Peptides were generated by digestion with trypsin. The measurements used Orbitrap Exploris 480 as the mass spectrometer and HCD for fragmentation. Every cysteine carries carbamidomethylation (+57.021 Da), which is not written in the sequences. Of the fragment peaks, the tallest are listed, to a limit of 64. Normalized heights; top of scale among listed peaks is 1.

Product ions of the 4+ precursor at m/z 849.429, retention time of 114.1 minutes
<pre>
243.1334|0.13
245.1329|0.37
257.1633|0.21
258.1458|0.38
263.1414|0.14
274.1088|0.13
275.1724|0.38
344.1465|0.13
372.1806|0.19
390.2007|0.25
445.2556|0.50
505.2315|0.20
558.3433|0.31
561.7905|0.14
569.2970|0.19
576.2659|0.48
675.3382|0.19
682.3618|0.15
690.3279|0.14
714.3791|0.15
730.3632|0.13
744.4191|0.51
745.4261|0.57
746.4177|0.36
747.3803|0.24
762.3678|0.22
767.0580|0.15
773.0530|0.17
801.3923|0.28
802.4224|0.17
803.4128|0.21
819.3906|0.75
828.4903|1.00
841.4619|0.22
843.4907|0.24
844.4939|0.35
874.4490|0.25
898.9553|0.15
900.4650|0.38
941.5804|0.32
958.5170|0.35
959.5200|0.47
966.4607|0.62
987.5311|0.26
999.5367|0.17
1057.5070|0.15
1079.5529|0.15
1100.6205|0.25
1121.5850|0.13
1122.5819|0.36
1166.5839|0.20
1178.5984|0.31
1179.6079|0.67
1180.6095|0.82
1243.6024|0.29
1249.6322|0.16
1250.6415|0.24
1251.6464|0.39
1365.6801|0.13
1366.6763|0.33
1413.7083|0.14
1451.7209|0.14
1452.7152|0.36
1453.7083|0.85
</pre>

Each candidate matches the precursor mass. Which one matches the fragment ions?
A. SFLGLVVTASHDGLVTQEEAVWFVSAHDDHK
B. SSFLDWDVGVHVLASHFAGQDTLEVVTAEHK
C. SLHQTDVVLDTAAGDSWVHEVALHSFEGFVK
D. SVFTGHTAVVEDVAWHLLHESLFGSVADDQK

SVFTGHTAVVEDVAWHLLHESLFGSVADDQK, option D. Matched b and y ions: 0 for A, 0 for B, 3 for C and 16 for D.

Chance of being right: 0.99
Matched peaks:
ion	m/z
y2+	275.1724
y3+	390.2007
y4+	505.2315
y5+	576.2659
y6+	675.3382
y7+	762.3678
y8+	819.3906
y9+	966.4607
y10+	1079.5529
y11+	1166.5839
b7+	730.3632
b8+	801.3923
b9+	900.4650
b10+	999.5367
b12+	1243.6024
b14+	1413.7083
y2-H2O+	257.1633
y2-NH3+	258.1458
int(VED)	344.1465